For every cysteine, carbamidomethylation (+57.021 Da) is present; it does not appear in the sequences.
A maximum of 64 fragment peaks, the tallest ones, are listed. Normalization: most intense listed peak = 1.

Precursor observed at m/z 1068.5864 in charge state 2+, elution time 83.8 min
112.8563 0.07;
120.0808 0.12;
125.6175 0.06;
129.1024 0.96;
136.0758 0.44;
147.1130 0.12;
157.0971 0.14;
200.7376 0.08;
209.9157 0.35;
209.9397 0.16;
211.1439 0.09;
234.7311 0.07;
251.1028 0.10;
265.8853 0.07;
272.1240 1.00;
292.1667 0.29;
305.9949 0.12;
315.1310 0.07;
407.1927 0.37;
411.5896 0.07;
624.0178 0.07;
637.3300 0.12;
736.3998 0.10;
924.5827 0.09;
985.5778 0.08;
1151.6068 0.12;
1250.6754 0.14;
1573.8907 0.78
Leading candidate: GVDYKPLIVSTQVVAGTNFK [strong]
Elemental formula: C98H158N24O29 | Calculated monoisotopic mass: 2135.1627 Da | Explained intensity: 78% | Bond coverage: 8 of 19 | Taxon: Clostridioides difficile | Residues the ladder does not order: G1-V2, Y4-K5, P6-I8, S10-V13, A15-F19
Peak labels:
112.8563 0.07 <?>;
120.0808 0.12 <imm(F)>;
125.6175 0.06 <?>;
129.1024 0.96 <a2>;
136.0758 0.44 <imm(Y)>;
147.1130 0.12 <y1>;
157.0971 0.14 <b2>;
200.7376 0.08 <?>;
209.9157 0.35 <?>;
209.9397 0.16 <?>;
211.1439 0.09 <internal PL>;
234.7311 0.07 <?>;
251.1028 0.10 <?>;
265.8853 0.07 <?>;
272.1240 1.00 <b3>;
292.1667 0.29 <internal YK>;
305.9949 0.12 <?>;
315.1310 0.07 <?>;
407.1927 0.37 <internal DYK>;
411.5896 0.07 <?>;
624.0178 0.07 <?>;
637.3300 0.12 <y6>;
736.3998 0.10 <y7>;
924.5827 0.09 <?>;
985.5778 0.08 <b9>;
1151.6068 0.12 <y11>;
1250.6754 0.14 <y12>;
1573.8907 0.78 <y15>

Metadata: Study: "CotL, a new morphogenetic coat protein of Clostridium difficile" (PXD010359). Sample source (organism): Clostridioides difficile 630. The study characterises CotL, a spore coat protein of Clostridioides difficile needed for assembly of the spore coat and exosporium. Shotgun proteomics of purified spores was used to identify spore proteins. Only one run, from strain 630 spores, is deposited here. Sample details: strain: 630; material: spores; extract: total spore proteins, urea 8 M. The proteins underwent trypsin digestion. Instrument: Q Exactive HF, HCD.